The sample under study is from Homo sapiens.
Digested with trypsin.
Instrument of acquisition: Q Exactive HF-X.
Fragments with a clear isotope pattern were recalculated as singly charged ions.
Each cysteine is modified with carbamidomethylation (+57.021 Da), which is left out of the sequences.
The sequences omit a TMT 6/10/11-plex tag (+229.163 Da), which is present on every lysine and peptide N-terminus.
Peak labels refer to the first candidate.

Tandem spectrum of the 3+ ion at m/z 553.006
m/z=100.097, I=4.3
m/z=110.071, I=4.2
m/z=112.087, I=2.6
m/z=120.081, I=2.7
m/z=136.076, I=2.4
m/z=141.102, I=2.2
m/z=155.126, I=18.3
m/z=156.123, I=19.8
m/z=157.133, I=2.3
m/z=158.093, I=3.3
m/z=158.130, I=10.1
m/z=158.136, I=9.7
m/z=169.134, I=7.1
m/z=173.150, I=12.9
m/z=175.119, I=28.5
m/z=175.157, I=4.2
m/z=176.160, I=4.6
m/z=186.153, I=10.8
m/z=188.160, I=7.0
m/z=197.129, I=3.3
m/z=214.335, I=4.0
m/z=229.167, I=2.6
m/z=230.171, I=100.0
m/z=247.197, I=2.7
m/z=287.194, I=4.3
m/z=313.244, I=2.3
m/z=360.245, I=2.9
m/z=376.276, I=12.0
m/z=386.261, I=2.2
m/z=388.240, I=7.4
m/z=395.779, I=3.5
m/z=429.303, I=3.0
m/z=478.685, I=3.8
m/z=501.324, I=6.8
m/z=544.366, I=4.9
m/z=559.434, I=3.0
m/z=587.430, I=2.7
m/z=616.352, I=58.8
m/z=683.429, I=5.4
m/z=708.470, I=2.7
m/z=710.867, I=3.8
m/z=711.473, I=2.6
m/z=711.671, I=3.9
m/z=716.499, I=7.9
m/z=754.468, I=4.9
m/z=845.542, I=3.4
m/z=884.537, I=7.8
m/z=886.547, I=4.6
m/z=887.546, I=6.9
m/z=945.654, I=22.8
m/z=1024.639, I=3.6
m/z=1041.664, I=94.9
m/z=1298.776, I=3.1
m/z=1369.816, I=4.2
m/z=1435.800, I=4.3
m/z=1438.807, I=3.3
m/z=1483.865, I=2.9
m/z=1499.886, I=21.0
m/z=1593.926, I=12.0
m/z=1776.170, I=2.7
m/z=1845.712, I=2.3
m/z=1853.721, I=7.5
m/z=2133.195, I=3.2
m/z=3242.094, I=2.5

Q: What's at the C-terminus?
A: The residue is arginine (R).

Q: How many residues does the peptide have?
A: Length: 11 residues.

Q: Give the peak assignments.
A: 175.119 is y1 +R | 716.499 is y4 +KAL | 845.542 is y5 +E | 1041.664 is y7 +PV | 287.194 is b1 +G | 388.240 is b2 +T | 501.324 is b3 +L | 616.352 is b4 +D | 1298.776 is b8 | 1369.816 is b9 +A | 158.093 is y1-NH3 | 1024.639 is y7-NH3 | 360.245 is a2 | 683.429 is PVEK internal | 754.468 is PVEKA internal | 112.087 is imm. R-NH3 | 230.171 is intact tag

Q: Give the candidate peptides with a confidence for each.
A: GTLDPVEKALR
Match confidence: 99%

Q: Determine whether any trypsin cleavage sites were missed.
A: Missed after K8; count 1.

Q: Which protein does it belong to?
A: Heat shock cognate 71 kDa protein (HSPA8, P11142), residues 312 to 322.

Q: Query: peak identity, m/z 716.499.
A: m/z: 716.499 | Ion: y4 | Description: the last 4 residues (KALR), charge 1+

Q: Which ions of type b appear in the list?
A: b1, b2, b3, b4, b8 and b9.